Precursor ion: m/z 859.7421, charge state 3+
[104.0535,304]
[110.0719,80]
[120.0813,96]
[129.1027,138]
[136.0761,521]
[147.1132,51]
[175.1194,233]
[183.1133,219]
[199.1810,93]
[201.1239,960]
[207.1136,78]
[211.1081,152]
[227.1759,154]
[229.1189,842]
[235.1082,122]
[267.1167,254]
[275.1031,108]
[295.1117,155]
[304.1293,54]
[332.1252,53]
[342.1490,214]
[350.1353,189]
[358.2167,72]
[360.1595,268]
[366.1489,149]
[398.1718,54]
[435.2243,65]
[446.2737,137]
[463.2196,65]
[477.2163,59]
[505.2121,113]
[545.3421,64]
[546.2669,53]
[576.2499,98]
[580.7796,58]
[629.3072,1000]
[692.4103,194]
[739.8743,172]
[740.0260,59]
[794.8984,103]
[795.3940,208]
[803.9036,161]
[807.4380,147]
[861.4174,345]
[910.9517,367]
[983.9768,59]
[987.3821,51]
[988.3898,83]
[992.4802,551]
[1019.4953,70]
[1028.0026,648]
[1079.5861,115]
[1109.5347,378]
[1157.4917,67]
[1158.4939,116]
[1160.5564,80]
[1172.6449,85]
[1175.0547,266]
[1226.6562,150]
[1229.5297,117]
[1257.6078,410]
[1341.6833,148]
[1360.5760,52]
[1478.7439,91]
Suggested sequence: EVMYAYVDQHDFSGKDFVSALR
Chance of being right: 99%
Modifications: none
Precursor mass error: +1.5 ppm
Backbone bonds with an ion: 16 of 21
From protein: Brefeldin A-inhibited guanine nucleotide-exchange protein 1 (ARFGEF1, Q9Y6D6)
Labelled peaks:
y1: 175.1194
y4: 446.2737
y5: 545.3421
y6: 692.4103
y7: 807.4380
y10: 1079.5861
y11: 1226.6562
y12: 1341.6833
y13: 1478.7439
y13 2+: 739.8743
y14 2+: 803.9036
y15 2+: 861.4174
y16 2+: 910.9517
y17 2+: 992.4802
y18 2+: 1028.0026
y19 2+: 1109.5347
y19 3+: 740.0260
y20 2+: 1175.0547
b2: 229.1189
b3: 360.1595
y14-H2O 2+: 794.8984
y14-NH3 2+: 795.3940
y17-NH3 2+: 983.9768
y18-NH3 2+: 1019.4953
b2-H2O: 211.1081
b3-H2O: 342.1490
b4-H2O: 505.2121
b5-H2O: 576.2499
a2: 201.1239
internal YA-CO: 207.1136
internal YA: 235.1082
internal MY-CO: 267.1167
internal MY: 295.1117
internal MYA: 366.1489
internal YAY: 398.1718
imm M: 104.0535
imm H: 110.0719
imm F: 120.0813
imm Y: 136.0761
Probably mixed in: EYGLPPTAGWGMGIDR (2+, m/z 860.41): b3 350.1353, b4 463.2196, y11 1160.5564, y12 1257.6078

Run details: The biological material was derived from Homo sapiens. Sample details: material: bladder tissue; method: LC-MS/MS, Q Exactive HF. Digestion: trypsin. For these spectra the fragmentation method was HCD.